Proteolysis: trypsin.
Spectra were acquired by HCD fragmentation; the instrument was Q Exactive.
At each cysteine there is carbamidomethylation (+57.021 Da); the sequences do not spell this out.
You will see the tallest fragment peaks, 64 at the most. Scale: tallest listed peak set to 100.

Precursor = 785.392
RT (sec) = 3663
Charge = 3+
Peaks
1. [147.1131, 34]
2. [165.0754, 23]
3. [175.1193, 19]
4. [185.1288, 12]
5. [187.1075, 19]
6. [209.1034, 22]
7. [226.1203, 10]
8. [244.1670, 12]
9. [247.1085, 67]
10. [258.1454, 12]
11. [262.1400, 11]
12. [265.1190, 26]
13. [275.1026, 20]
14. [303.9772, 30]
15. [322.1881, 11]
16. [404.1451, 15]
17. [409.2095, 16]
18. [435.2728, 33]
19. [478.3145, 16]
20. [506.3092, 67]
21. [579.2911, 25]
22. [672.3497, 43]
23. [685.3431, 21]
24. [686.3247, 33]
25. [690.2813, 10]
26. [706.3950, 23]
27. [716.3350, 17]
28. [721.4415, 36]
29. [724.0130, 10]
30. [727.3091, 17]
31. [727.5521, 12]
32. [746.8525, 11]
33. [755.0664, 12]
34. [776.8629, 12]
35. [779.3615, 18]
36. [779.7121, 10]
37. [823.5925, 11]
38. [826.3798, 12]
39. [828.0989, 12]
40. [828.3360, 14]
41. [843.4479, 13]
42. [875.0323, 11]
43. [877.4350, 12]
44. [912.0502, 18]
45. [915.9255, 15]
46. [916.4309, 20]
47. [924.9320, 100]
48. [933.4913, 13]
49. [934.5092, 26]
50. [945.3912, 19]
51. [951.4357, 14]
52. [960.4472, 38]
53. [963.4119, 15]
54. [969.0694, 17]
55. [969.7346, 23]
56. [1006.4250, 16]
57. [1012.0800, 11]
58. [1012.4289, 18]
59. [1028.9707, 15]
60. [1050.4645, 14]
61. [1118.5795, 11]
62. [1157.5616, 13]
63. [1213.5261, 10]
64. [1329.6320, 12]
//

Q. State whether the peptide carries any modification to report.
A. The answer is no.

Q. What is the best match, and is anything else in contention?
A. ALLHAPTGTYGDGQEHSISMIR - 0.99

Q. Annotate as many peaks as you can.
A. 175.1193: y1, 706.3950: y6, 843.4479: y7, 1157.5616: y10, 579.2911: y10^2+, 1329.6320: y12, 746.8525: y13^2+, 960.4472: y18^2+, 1028.9707: y19^2+, 686.3247: y19^3+, 724.0130: y20^3+, 185.1288: b2, 435.2728: b4, 506.3092: b5, 924.9320: b18^2+, 951.4357: y18-18^2+, 915.9255: b18-18^2+, 916.4309: b18-17^2+, 478.3145: a5, 779.7121: p-17^3+, 322.1881: internal-LHA